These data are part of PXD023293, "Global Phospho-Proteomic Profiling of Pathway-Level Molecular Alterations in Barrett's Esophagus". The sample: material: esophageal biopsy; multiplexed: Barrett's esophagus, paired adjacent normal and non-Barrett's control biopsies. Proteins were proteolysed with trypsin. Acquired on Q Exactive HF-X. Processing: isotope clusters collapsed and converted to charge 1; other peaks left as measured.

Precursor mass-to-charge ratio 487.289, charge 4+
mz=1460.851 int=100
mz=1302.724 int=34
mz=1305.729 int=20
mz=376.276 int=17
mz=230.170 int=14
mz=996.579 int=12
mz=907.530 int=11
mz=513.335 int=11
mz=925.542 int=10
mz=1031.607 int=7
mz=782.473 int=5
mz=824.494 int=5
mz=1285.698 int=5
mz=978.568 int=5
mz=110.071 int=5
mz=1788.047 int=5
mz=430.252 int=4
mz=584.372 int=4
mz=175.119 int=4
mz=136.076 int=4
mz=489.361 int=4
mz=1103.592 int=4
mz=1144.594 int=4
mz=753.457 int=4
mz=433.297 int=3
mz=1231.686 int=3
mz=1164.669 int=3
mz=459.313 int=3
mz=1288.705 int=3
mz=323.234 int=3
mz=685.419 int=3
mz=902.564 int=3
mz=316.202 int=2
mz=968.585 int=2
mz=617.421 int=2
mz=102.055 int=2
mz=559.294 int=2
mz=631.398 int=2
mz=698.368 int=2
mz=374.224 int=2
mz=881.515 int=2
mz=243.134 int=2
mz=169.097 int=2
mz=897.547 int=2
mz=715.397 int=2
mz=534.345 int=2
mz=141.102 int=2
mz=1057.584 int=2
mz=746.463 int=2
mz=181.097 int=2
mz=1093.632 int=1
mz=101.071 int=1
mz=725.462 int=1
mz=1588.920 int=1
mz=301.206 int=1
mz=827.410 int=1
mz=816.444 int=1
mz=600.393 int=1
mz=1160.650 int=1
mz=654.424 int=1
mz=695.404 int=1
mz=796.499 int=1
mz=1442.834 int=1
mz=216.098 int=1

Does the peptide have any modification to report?
Yes, a TMT 6/10/11-plex tag on the N-terminus and a TMT 6/10/11-plex tag on K16.

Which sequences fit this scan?
(+229.16)-RGAPAAATAPAPTAHK(+229.16)
Posterior probability: 99%

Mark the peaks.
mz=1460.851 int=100 ?
mz=1302.724 int=34 ?
mz=1305.729 int=20 ?
mz=376.276 int=17 y1
mz=230.170 int=14 whole tag
mz=996.579 int=12 b9
mz=907.530 int=11 b8-H2O
mz=513.335 int=11 y2
mz=925.542 int=10 b8
mz=1031.607 int=7 ?
mz=782.473 int=5 y5
mz=824.494 int=5 b7
mz=1285.698 int=5 ?
mz=978.568 int=5 b9-H2O
mz=110.071 int=5 immonium H
mz=1788.047 int=5 ?
mz=430.252 int=4 ?
mz=584.372 int=4 y3
mz=175.119 int=4 ?
mz=136.076 int=4 ?
mz=489.361 int=4 ?
mz=1103.592 int=4 ?
mz=1144.594 int=4 ?
mz=753.457 int=4 b6
mz=433.297 int=3 ?
mz=1231.686 int=3 ?
mz=1164.669 int=3 b11
mz=459.313 int=3 ?
mz=1288.705 int=3 ?
mz=323.234 int=3 ?
mz=685.419 int=3 y4
mz=902.564 int=3 ?
mz=316.202 int=2 ?
mz=968.585 int=2 a9
mz=617.421 int=2 ?
mz=102.055 int=2 ?
mz=559.294 int=2 ?
mz=631.398 int=2 ?
mz=698.368 int=2 ?
mz=374.224 int=2 ?
mz=881.515 int=2 ?
mz=243.134 int=2 ?
mz=169.097 int=2 ?
mz=897.547 int=2 a8
mz=715.397 int=2 ?
mz=534.345 int=2 ?
mz=141.102 int=2 ?
mz=1057.584 int=2 ?
mz=746.463 int=2 ?
mz=181.097 int=2 ?
mz=1093.632 int=1 b10
mz=101.071 int=1 ?
mz=725.462 int=1 a6
mz=1588.920 int=1 ?
mz=301.206 int=1 ?
mz=827.410 int=1 ?
mz=816.444 int=1 ?
mz=600.393 int=1 ?
mz=1160.650 int=1 ?
mz=654.424 int=1 ?
mz=695.404 int=1 ?
mz=796.499 int=1 a7
mz=1442.834 int=1 ?
mz=216.098 int=1 ?

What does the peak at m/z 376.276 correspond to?
m/z 376.276 is identified as y1, representing the last residue (K), charge 1+.